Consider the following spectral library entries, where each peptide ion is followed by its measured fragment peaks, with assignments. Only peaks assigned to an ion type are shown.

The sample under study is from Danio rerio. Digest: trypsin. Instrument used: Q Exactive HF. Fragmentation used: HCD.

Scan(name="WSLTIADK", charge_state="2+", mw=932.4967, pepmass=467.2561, productMz=[147.1128, 159.0918, 333.1781, 365.7069, 446.2598, 547.3063, 660.3959, 747.4225], y=[29, 100, 57, 29, 27, 43, 47, 67], ion=["y_1", "imm W", "y_3", "y_7-NH3^2", "y_4", "y_5", "y_6", "y_7"])
Confidence: very strong

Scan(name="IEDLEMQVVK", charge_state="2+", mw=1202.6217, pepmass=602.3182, productMz=[147.1127, 215.1392, 243.1343, 246.1814, 358.1617, 604.3461, 733.3874, 846.4707, 961.5020, 1090.5435], y=[74, 87, 47, 52, 46, 42, 37, 25, 100, 53], ion=["y_1", "a_2", "b_2", "y_2", "b_3", "y_5", "y_6", "y_7", "y_8", "y_9"])
Confidence: very strong